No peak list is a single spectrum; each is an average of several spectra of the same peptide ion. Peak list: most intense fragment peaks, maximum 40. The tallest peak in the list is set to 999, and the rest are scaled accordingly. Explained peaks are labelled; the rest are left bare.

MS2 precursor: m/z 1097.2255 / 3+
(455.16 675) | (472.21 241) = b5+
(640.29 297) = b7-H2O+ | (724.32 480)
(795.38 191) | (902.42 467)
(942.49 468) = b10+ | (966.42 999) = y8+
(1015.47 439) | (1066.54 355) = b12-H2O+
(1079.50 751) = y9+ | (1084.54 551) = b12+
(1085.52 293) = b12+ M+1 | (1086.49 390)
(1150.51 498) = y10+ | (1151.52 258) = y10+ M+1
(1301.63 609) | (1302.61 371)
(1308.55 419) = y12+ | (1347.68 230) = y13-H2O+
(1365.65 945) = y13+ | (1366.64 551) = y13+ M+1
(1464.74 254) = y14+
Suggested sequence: TGLISSVGNLAAPVEEWTVGGTALTSLM[Oxidation]DVER
ID confidence: probable, 90%
PTMs: oxidation on M28 | Formula: C142H233N37O50S | Calculated mass: 3288.6548 Da | Intensity explained: 66% | Order not shown by the fragments: T1-S5, S6-L10, P13-T18, G21-T22, T25-R32

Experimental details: Sample from Zea mays. Fragmentation technique: HCD. Fragment tolerance: 0.5 m/z.